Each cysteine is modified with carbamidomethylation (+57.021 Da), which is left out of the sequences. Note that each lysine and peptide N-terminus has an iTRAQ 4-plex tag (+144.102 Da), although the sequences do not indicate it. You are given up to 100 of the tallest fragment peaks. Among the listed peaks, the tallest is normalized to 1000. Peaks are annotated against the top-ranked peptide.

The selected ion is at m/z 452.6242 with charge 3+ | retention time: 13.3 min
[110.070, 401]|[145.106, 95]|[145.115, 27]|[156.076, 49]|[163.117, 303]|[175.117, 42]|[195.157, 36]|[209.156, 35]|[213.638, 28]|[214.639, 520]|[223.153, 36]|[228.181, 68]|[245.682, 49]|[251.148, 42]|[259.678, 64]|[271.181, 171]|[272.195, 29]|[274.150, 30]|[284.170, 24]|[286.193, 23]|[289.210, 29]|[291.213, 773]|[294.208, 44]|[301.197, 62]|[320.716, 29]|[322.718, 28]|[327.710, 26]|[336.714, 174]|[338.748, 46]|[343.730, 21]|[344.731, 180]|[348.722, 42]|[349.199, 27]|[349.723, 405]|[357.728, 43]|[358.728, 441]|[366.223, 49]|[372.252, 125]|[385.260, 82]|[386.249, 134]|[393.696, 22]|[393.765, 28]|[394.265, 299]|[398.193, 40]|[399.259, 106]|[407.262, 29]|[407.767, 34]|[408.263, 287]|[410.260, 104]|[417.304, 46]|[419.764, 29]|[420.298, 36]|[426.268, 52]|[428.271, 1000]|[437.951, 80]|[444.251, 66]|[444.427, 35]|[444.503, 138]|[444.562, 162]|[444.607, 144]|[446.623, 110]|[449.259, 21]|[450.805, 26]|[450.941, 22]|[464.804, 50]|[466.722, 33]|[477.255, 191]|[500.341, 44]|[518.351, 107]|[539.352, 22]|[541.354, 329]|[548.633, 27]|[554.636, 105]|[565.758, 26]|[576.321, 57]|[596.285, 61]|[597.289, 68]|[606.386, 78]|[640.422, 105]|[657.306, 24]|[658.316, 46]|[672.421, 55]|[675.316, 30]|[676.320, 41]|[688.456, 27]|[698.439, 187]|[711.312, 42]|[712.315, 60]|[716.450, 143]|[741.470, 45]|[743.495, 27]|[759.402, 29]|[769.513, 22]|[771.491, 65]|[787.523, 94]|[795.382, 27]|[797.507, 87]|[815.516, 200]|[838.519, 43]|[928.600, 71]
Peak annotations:
  291.21 y1
  428.27 y2
  214.64 y2++
  541.35 y3
  271.18 y3++
  640.42 y4
  320.72 y4++
  741.47 y5
  838.52 y6
  419.76 y6++
  417.30 b1
  209.16 b1++
  518.35 b2
  259.68 b2++
  716.45 b4
  358.73 b4++
  815.52 b5
  408.26 b5++
  928.60 b6
  464.80 b6++
  410.26 y2-H2O
  500.34 b2-H2O
  698.44 b4-H2O
  349.72 b4-H2O++
  797.51 b5-H2O
  399.26 b5-H2O++
  688.46 a4
  787.52 a5
  446.62 prec-H2O+++
  223.15 internal IH-CO
  251.15 internal IH
  110.07 immonium H
Candidates, best first:
  KTPTVIHK: highly likely
PTMs: only the fixed ones
Formula: C54[13C]9H110N15[15N]3O14
Error: -11.4 ppm
Explained intensity: 59%
Protein's organism: Homo sapiens
Measured neutral mass: 1354.851 Da
Residues the ladder does not order: none

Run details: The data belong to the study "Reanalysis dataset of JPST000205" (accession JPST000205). Species of origin: Homo sapiens. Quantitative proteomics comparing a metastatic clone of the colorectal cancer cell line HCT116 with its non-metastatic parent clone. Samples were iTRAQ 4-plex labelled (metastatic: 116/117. Peptides were produced with trypsin as the protease. Mass spectrometer: LTQ Orbitrap Velos.